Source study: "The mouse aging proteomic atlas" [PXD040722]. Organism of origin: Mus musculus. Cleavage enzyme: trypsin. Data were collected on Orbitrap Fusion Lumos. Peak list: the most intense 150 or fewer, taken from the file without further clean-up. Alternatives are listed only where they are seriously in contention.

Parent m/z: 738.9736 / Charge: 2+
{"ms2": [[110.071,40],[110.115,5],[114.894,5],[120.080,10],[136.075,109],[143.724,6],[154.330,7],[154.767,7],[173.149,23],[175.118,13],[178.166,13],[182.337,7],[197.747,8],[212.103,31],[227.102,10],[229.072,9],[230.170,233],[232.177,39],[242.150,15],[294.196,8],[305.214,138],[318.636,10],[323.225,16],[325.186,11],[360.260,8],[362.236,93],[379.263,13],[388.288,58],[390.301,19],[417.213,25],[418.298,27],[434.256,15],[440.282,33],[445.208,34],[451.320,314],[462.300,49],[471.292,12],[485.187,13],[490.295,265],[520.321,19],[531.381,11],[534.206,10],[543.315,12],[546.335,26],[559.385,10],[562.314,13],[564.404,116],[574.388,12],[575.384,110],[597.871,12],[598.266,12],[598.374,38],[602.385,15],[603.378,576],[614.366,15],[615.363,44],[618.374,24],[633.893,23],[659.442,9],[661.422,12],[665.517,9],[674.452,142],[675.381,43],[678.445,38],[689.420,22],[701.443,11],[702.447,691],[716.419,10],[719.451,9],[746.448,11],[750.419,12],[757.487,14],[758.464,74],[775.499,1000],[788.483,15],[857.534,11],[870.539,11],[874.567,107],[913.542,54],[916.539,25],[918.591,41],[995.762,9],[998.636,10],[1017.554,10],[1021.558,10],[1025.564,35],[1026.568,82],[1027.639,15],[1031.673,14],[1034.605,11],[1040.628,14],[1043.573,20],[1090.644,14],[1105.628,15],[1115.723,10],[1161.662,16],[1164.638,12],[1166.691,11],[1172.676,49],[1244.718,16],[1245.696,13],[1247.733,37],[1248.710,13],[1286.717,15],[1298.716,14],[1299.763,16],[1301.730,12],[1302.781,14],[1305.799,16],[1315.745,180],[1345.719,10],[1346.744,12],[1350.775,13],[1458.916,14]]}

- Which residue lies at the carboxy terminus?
  Lysine, symbol K.

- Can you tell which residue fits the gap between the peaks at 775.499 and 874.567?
  Between the peaks lies a gap of 99.068, matching valine (V), for which the residue mass is 99.068.

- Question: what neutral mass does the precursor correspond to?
  1475.933 Da, found by subtracting 1.00728 from the m/z and multiplying the difference by 2.

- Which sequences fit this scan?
  (+304.21)-GQLVPNLK(+304.21) (very strong)

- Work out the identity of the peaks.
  {"775.499": "y(4)", "702.447": "b(4)", "603.378": "b(3)", "451.320": "y(1)", "490.295": "b(2)", "674.452": "a(4)", "305.214": "intact tag", "564.404": "y(2)", "575.384": "a(3)", "874.567": "y(5)", "362.236": "b(1)", "913.542": "b(6)", "462.300": "a(2)", "678.445": "y(3)", "212.103": "int. PN", "242.150": "int. QL", "757.487": "y(4)-H2O", "661.422": "y(3)-NH3", "325.186": "int. PNL", "857.534": "y(5)-NH3"}

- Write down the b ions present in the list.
  b1, b2, b3, b4 and b6.

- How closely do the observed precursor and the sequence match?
  The calculated m/z is 738.9733, so the error is +0.4 ppm.